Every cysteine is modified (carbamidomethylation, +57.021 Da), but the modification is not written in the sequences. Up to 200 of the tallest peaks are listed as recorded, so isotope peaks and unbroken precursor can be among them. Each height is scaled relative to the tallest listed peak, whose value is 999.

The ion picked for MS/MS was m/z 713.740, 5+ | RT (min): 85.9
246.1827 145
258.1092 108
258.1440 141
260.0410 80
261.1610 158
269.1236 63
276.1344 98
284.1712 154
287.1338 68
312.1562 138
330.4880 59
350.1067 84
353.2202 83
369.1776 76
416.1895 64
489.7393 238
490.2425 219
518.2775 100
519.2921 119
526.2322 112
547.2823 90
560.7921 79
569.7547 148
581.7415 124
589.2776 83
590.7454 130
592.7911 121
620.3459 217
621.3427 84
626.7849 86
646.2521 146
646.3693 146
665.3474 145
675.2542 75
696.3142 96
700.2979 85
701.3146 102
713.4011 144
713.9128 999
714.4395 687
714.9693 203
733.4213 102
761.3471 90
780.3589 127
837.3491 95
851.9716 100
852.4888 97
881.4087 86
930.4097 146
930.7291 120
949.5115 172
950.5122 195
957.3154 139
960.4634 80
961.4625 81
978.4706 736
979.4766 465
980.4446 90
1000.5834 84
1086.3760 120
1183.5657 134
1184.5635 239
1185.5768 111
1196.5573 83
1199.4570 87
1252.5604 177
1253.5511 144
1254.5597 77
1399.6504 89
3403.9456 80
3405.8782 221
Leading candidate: LFQSAVIQESGSTTHHEVDVFGGCPTDFSFHK
Confidence in the match: 90%
Modified residues: only the fixed ones
Monoisotopic mass: 3563.6416 Da
Explained intensity: 34%
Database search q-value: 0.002
Cleavage: one end was not made by the enzyme
Order not shown by the fragments: L1-F2, Q3-A5, I7-V20, S29-F30, H31-K32
Ion assignments: 258.14 int. SAV | 261.16 b2 | 269.12 int. QSA-H2O | 284.17 y2 | 287.13 int. QSA | 489.74 y8²⁺ | 490.24 y8²⁺ 13C | 518.28 y4 | 519.29 a5 | 547.28 b5 | 569.75 y9²⁺ | 626.78 y11²⁺ | 646.37 b6 | 665.35 y5 | 700.30 y12²⁺ | 780.36 y6 | 881.41 y7 | 960.46 y8-H2O | 961.46 y8-NH3 | 978.47 y8 | 979.48 y8 13C | 1252.56 y11

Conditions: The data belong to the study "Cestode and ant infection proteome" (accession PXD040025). The biological material was derived from Temnothorax nylanderi. Protease used: trypsin. Acquisition details: instrument Q Exactive HF, fragmentation HCD.